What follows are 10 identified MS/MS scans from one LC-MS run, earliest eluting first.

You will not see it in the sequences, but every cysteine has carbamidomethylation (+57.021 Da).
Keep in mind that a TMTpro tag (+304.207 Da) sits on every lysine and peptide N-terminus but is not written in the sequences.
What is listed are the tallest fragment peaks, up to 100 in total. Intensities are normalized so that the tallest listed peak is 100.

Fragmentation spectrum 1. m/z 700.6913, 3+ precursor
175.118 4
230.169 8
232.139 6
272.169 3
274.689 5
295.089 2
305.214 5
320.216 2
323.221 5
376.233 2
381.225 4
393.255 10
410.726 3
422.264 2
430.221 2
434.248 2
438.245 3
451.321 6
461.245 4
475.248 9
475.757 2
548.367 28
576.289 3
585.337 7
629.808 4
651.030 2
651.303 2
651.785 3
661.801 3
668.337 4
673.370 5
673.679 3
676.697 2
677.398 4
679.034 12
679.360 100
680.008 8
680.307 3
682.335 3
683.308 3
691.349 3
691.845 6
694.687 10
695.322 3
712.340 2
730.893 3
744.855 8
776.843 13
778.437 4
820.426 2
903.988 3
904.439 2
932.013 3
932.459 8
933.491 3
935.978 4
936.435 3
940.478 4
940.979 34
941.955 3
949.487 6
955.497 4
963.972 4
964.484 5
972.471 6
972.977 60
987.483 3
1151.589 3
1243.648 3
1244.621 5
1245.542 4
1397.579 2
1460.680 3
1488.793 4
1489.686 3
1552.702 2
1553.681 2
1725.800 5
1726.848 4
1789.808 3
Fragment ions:
ion	m/z
y1	451.321
y2	548.367
y2^2	274.689
y7	1151.589
b4^2	410.726
b5	949.487
b5^2	475.248
b9^2	712.340
b10	1552.702
y4-17^2	381.225
b5-17	932.459
precursor-64^3	679.360
precursor-18^3	694.687
cleaved tag	305.214
Sequence: ERTEEPM[+15.9949]ETEPK [90%]
Modified residues: oxidation on M7
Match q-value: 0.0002

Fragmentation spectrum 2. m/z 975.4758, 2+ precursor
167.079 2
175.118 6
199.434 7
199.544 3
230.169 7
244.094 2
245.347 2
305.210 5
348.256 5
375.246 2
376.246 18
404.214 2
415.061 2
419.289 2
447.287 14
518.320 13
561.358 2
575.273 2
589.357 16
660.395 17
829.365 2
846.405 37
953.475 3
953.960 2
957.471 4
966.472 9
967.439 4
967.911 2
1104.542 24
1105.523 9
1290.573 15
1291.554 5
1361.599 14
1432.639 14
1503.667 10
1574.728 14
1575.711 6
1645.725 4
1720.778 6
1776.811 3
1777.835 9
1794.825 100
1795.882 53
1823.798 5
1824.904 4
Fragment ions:
ion	m/z
y1	175.118
y9	846.405
y12	1290.573
y13	1361.599
y14	1432.639
y15	1503.667
y16	1574.728
b1	376.246
b2	447.287
b3	518.320
b4	589.357
b5	660.395
b8	1104.542
y9-17	829.365
a1	348.256
a2	419.289
precursor-18^2	966.472
cleaved tag	305.210
Sequence: AAAAAWEEPSSGNGTAR [90%]
Modified residues: only the fixed ones
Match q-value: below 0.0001

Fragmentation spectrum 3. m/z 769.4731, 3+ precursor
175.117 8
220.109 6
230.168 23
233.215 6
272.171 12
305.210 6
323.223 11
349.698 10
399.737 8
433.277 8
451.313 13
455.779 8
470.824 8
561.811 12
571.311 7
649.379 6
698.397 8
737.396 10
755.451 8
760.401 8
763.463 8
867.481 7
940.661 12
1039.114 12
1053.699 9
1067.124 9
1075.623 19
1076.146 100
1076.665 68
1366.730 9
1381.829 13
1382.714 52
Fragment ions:
ion	m/z
y1	451.313
y3	940.661
y3^2	470.824
b1	433.277
b3	698.397
b3^2	349.698
b5^2	455.779
b7-18^2	561.811
Sequence: QQHVIETLIGKK [90%]
Modified residues: only the fixed ones
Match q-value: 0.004

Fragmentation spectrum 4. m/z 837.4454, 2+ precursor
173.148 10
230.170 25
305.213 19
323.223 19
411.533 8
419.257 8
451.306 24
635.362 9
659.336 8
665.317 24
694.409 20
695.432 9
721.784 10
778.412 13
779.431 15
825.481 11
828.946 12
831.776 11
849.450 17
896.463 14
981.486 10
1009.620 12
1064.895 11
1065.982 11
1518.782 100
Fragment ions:
ion	m/z
y3	694.409
b1	419.257
b3	665.317
b4	778.412
b5	849.450
precursor-17^2	828.946
cleaved tag	305.213
Sequence: NMDIAMGWK [99%]
Modified residues: only the fixed ones
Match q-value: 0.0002

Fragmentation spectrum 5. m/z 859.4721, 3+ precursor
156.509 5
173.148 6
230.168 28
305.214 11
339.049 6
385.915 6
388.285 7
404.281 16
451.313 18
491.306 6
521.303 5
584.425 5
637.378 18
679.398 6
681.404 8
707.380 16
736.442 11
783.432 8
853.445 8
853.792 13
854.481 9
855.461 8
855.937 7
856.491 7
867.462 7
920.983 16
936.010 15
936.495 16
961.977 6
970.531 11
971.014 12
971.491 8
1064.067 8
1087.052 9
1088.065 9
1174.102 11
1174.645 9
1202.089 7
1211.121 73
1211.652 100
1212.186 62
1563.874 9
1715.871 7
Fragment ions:
ion	m/z
y1	451.313
y3	637.378
y4	736.442
y13^2	1087.052
b1	404.281
b2	491.306
b9^2	855.461
b10^2	920.983
b11^2	970.531
b8-17	1563.874
precursor-17^3	853.792
cleaved tag	305.214
Sequence: VSWEEVKNEMVGEK [90%]
Modified residues: only the fixed ones
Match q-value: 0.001

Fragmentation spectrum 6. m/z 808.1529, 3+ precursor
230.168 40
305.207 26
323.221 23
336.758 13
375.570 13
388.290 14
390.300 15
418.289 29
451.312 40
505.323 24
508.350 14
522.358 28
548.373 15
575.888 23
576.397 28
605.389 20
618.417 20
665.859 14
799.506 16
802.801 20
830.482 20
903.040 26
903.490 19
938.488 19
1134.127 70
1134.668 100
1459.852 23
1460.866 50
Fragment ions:
ion	m/z
y1	451.312
y2	548.373
y3	605.389
y5^2	575.888
y11^2	903.040
b1	418.289
b2	505.323
b3	618.417
b5	830.482
a1	390.300
Sequence: ISIPDVDLDLKGPK [99%]
Modified residues: only the fixed ones
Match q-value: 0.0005

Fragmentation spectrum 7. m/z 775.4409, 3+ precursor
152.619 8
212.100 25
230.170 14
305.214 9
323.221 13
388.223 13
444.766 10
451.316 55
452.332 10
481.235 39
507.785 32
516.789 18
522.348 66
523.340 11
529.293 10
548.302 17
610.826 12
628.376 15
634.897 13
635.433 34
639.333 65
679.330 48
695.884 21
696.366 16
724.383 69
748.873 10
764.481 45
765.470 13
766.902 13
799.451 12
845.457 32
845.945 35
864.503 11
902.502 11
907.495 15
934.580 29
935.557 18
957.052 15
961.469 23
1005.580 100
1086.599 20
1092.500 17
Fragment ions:
ion	m/z
y1	451.316
y2	522.348
y3	635.433
y4	764.481
y6	934.580
b3	628.376
b4^2	388.223
b5^2	444.766
b7^2	516.789
b9^2	610.826
b10^2	639.333
b11^2	695.884
b12^2	724.383
b14^2	845.457
b7-18^2	507.785
cleaved tag	305.214
Sequence: SHVFLSGMGGLGLEIAK [99%]
Modified residues: only the fixed ones
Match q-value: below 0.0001

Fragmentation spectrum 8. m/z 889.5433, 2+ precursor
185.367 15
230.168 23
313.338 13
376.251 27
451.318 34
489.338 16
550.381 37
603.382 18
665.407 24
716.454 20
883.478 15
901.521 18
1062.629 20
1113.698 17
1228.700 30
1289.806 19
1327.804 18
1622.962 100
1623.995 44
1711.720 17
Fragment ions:
ion	m/z
y1	451.318
y2	550.381
y3	665.407
y7	1062.629
b1	376.251
b2	489.338
b3	603.382
b4	716.454
b8	1113.698
b9	1228.700
b10	1327.804
Sequence: AINIGQLVDVK [99%]
Modified residues: only the fixed ones
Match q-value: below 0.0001

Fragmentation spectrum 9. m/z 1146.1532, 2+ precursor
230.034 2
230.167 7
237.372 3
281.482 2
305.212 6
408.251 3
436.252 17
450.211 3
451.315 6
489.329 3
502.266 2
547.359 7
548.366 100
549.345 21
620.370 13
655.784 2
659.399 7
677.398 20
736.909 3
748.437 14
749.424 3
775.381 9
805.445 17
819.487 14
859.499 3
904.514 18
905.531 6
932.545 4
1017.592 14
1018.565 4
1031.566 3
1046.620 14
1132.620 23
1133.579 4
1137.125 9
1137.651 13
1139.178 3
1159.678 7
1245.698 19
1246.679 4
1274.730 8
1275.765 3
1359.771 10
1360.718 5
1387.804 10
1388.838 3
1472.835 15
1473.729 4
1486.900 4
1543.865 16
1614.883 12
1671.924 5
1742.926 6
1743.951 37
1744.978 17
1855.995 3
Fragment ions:
ion	m/z
y1	451.315
y2	548.366
y4	748.437
y5	819.487
y7	1046.620
y8	1159.678
y9	1274.730
y10	1387.804
y11	1486.900
y13	1671.924
b1	436.252
b2	549.345
b3	620.370
b4	677.398
b5	805.445
b6	904.514
b7	1017.592
b8	1132.620
b9	1245.698
b10	1359.771
b11	1472.835
b12	1543.865
b13	1614.883
b14	1743.951
b4-18	659.399
a1	408.251
precursor-17^2	1137.651
cleaved tag	305.212
Sequence: MIAGQVLDINLAAEPK [99%]
Modified residues: only the fixed ones
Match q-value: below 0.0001

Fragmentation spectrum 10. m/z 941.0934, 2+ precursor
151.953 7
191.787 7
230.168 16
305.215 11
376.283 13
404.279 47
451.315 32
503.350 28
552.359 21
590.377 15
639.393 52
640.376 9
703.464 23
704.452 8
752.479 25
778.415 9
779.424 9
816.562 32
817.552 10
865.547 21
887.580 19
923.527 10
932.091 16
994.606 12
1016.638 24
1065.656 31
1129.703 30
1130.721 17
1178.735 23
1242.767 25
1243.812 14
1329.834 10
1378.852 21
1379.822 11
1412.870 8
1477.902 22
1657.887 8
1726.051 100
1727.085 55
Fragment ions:
ion	m/z
y1	451.315
y2	552.359
y3	639.393
y4	752.479
y5	865.547
y6	994.606
y7	1065.656
y8	1178.735
y10	1378.852
y11	1477.902
b1	404.279
b2	503.350
b3	590.377
b4	703.464
b5	816.562
b6	887.580
b7	1016.638
b8	1129.703
b9	1242.767
b10	1329.834
b11-18	1412.870
a1	376.283
precursor-18^2	932.091
cleaved tag	305.215
Sequence: VVSIIAELLSTK [99%]
Modified residues: only the fixed ones
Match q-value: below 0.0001

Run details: Organisms in this study: Homo sapiens and Bos taurus. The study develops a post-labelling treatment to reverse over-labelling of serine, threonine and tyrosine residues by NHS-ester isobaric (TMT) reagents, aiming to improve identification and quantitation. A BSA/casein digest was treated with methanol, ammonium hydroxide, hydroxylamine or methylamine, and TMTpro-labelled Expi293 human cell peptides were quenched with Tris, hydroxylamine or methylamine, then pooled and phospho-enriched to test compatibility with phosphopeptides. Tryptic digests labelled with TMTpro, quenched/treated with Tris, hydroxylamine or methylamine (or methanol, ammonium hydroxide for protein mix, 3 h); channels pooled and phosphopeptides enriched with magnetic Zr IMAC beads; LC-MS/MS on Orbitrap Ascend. The digest was prepared with trypsin. Fragmentation was carried out by HCD, with Orbitrap Ascend as the instrument.